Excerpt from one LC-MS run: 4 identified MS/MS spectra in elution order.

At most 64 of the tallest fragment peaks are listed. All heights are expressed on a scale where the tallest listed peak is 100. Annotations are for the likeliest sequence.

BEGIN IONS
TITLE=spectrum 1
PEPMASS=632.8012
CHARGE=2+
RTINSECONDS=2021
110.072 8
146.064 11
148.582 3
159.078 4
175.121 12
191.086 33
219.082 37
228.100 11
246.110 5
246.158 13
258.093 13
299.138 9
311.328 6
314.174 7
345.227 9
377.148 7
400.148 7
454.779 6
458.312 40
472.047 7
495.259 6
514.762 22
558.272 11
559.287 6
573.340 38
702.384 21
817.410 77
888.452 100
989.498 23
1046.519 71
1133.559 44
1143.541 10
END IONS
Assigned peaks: 888.452 = y8 | 817.410 = y7 | 1046.519 = y10 | 1133.559 = y11 | 458.312 = y4 | 573.340 = y5 | 219.082 = b2 | 191.086 = a2 | 989.498 = y9 | 514.762 = y10-18(2+) | 702.384 = y6 | 246.158 = y2 | 258.093 = b3-18 | 175.121 = y1 | 558.272 = y11-18(2+) | 228.100 = internal SGT-18 | 345.227 = y3 | 377.148 = b4 | 246.110 = internal SGT | 159.078 = internal GT
Proposed sequence: MSGTADEDLVAR
Confidence: near certain
Elemental formula: C50H85N15O21S
Calculated monoisotopic mass: 1263.5765 Da

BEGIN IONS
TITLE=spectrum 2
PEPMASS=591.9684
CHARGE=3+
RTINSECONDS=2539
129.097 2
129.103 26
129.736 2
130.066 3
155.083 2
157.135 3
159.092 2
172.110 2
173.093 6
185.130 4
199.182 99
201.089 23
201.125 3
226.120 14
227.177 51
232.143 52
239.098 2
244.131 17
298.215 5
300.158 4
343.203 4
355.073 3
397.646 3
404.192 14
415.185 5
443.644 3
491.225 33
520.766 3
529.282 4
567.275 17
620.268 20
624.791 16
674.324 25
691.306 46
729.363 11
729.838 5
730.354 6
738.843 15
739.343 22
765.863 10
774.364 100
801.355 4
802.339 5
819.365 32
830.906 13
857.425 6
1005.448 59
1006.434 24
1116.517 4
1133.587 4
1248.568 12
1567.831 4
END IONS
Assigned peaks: 774.364 = y14(2+) | 199.182 = a2 | 1005.448 = y9 | 232.143 = y2 | 227.177 = b2 | 691.306 = y7 | 491.225 = y5 | 819.365 = y8 | 674.324 = y12(2+) | 201.089 = internal AE | 739.343 = y13(2+) iso1 | 620.268 = y6 | 567.275 = y10(2+) | 244.131 = internal DK | 624.791 = y11(2+) | 738.843 = y13(2+) | 404.192 = y4 | 830.906 = y15(2+) | 1248.568 = y11 | 173.093 = internal AE-28 | 298.215 = b3 | 729.838 = y13-18(2+) | 415.185 = internal AEVD | 802.339 = y8-17 | 300.158 = internal AEV | 801.355 = y8-18 | 529.282 = internal VDKW | 1116.517 = y10-17 | 185.130 = internal LA | 343.203 = internal VDK | 157.135 = internal LA-28 | 159.092 = immonium W
Proposed sequence: LLAEVDKWQAESGDGR
Confidence: near certain
Elemental formula: C76H120N22O27
Calculated monoisotopic mass: 1772.8693 Da

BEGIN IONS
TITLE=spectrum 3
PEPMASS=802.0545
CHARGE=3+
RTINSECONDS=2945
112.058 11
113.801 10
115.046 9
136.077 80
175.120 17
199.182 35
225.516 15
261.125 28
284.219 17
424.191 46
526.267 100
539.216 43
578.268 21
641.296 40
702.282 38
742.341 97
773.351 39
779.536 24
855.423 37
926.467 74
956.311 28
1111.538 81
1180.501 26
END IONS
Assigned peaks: 526.267 = y4 | 742.341 = y6 | 1111.538 = y10 | 136.077 = immonium Y | 926.467 = y8 | 641.296 = y5 | 855.423 = y7 | 199.182 = a2 | 1180.501 = b11 | 175.120 = y1
Proposed sequence: LISTDGDSNNYINAALTDSYTR
Confidence: very likely
Elemental formula: C101H158N28O40
Calculated monoisotopic mass: 2403.1190 Da

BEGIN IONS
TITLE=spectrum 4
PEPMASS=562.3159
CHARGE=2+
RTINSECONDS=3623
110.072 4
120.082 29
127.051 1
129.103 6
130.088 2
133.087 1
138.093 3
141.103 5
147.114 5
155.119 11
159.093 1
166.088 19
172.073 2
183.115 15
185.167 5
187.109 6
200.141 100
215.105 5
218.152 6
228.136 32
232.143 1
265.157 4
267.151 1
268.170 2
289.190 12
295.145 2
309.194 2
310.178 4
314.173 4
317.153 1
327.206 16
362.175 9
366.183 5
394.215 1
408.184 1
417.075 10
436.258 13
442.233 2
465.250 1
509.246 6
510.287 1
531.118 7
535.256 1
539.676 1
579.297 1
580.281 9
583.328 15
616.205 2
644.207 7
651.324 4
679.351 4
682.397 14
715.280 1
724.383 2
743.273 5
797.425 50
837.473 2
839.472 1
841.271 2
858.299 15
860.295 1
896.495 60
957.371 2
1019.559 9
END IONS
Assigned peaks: 200.141 = a2 | 896.495 = y8 | 797.425 = y7 | 228.136 = b2 | 120.082 = immonium F | 327.206 = b3 | 583.328 = y5 | 682.397 = y6 | 436.258 = y4 | 289.190 = y3 | 362.175 = internal DVF | 509.246 = internal DVFF | 129.103 = y1-18 | 187.109 = internal VD-28 | 218.152 = y2 | 215.105 = internal VD | 366.183 = internal FFA | 147.114 = y1 | 310.178 = b3-17 | 314.173 = internal VDV | 309.194 = b3-18 | 295.145 = internal FF | 130.088 = y1-17 | 442.233 = b4 | 267.151 = internal FF-28 | 394.215 = internal VFF | 465.250 = internal VFFA
Proposed sequence: NLVDVFFAAK
Confidence: near certain
Elemental formula: C54H82N12O14
Calculated monoisotopic mass: 1122.6073 Da

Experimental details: The sample comes from Homo sapiens. Dissociation method: HCD.